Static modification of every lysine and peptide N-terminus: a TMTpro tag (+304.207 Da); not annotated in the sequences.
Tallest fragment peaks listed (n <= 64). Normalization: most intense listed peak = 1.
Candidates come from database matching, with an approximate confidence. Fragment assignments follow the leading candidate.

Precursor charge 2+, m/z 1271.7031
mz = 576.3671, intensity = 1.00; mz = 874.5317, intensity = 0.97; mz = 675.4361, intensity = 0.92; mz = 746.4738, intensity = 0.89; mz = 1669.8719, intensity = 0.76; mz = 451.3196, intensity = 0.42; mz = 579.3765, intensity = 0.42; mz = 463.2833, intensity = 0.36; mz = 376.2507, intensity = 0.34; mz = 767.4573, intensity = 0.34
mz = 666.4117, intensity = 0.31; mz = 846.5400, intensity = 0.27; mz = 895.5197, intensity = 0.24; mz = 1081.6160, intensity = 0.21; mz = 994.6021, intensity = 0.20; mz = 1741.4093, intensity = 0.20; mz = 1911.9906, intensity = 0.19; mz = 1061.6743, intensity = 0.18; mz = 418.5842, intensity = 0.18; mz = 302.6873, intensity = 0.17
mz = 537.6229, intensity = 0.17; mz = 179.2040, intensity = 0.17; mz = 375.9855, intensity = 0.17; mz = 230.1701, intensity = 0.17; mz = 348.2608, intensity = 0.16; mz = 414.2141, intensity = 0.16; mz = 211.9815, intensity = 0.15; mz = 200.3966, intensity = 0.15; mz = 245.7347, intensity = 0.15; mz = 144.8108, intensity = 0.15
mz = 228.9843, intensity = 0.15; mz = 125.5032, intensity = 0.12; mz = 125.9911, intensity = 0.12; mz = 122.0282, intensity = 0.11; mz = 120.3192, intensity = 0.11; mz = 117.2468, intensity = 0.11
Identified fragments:
m/z 451.3196: y1
m/z 579.3765: y3
m/z 666.4117: y4
m/z 767.4573: y5
m/z 895.5197: y6
m/z 1081.6160: y8
m/z 376.2507: b1
m/z 463.2833: b2
m/z 576.3671: b3
m/z 675.4361: b4
m/z 746.4738: b5
m/z 874.5317: b6
m/z 846.5400: a6
Proposed peptide: ASLVAQPSTSSQSVQTSGAK, 0.99
PTMs: only the fixed ones
Formula: C95[13C]14H186N26[15N]4O38
Intensity explained: 61%
Backbone bonds with an ion: 12 of 19
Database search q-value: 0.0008
Residues whose order the peaks leave open: P7-Q12, S13-V14, G18-A19

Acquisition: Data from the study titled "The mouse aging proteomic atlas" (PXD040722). The sample originates from Mus musculus. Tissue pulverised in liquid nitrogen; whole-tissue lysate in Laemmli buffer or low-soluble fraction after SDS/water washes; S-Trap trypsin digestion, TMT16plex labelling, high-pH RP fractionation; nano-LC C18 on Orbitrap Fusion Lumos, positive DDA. The digesting enzyme was trypsin. MS/MS acquired on Orbitrap Fusion Lumos.